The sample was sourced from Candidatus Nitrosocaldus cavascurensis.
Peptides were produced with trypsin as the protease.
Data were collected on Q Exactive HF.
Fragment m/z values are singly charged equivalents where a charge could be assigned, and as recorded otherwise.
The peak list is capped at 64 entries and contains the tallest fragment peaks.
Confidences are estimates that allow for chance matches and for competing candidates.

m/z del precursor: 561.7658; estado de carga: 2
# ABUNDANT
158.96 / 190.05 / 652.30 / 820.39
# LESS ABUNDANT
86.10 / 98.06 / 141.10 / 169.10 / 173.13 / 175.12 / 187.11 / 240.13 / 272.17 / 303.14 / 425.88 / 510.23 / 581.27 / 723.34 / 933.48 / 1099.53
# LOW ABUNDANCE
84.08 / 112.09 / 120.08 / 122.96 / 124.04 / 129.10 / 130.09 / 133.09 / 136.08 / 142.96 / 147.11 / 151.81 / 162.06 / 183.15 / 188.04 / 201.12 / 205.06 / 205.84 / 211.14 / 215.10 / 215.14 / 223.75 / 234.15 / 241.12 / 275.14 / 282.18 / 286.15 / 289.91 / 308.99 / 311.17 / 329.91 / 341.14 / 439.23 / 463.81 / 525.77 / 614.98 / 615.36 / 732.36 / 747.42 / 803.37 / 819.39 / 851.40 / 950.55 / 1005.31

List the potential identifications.
[Acetyl]-M[Oxidation]LPAAAGYDR
How sure: 99%

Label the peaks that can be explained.
86.10: imm. L/I | 112.09: imm. R-17 | 136.08: imm. Y | 141.10: internal-PA-28 | 162.06: a1 | 169.10: internal-PA | 175.12: y1 | 183.15: internal-LP-28 | 190.05: b1 | 211.14: internal-LP | 240.13: internal-PAA | 275.14: a2 | 282.18: internal-LPA | 303.14: b2 | 311.17: internal-PAAA | 510.23: y4 | 581.27: y5 | 652.30: y6 | 723.34: y7 | 803.37: y8-17 | 820.39: y8 | 933.48: y9

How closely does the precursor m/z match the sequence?
Calculated m/z 561.7660 implies an error of -0.4 ppm.

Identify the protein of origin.
Proteasome subunit alpha (psmA, A0A2K5AQX7), residues 1 to 10.